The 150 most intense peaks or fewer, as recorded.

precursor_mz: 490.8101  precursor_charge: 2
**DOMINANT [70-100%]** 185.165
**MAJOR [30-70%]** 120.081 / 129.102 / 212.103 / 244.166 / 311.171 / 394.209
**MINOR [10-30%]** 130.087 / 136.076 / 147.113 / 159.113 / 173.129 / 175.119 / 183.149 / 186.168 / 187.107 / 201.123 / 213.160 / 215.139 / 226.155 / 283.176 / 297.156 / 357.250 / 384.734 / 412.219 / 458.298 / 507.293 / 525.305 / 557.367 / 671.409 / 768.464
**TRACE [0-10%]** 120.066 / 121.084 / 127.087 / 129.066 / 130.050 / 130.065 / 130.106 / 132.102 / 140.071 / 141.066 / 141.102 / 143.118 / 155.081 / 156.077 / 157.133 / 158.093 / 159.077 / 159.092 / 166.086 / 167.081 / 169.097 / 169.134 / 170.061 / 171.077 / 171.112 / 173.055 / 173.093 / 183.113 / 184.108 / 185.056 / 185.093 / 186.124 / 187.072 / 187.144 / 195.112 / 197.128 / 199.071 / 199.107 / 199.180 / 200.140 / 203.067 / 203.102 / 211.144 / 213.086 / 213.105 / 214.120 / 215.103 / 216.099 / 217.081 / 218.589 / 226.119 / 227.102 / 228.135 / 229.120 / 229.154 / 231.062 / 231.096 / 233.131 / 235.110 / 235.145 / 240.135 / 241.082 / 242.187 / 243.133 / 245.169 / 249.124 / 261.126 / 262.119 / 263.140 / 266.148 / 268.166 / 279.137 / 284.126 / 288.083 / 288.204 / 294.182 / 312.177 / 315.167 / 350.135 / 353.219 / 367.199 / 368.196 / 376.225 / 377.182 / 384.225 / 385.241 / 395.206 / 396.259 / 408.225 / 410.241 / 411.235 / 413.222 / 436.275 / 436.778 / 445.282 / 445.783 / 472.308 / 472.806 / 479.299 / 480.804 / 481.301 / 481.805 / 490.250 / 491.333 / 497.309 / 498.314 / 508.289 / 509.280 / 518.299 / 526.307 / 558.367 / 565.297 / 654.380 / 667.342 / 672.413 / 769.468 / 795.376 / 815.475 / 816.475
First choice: VIPNVTLPK, 0.99
Modified residues: none; Molecular formula: C46H81N11O12; Matched intensity: 42%; Source protein: Uncharacterized protein (AA0117_g1882, A0A177E178); Residues: 123-131; Measured neutral mass: 979.606 Da; Termini: one end was not made by the enzyme; Order not fixed by the main ion series: V1-I2
Explained peaks: {"147.113": "y1+", "244.166": "y2+", "357.250": "y3+", "458.298": "y4+", "557.367": "y5+", "671.409": "y6+", "768.464": "y7+", "384.734": "y7++", "213.160": "b2+", "129.102": "y1-H2O+", "130.087": "y1-NH3+", "226.155": "y2-H2O+", "654.380": "y6-NH3+", "376.225": "y7-NH3++", "185.165": "a2+", "297.156": "internal NVT-H2O", "311.171": "internal PNV", "315.167": "internal NVT", "412.219": "internal PNVT", "525.305": "internal PNVTL", "186.168": "a2+ 13C", "245.169": "y2+ 13C", "312.177": "internal PNV 13C", "413.222": "internal PNVT 13C", "526.307": "internal PNVTL 13C", "558.367": "y5+ 13C", "672.413": "y6+ 13C", "769.468": "y7+ 13C"}

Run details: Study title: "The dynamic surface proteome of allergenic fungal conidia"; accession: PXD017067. Digest: trypsin. Mass spectrometer used: Q Exactive.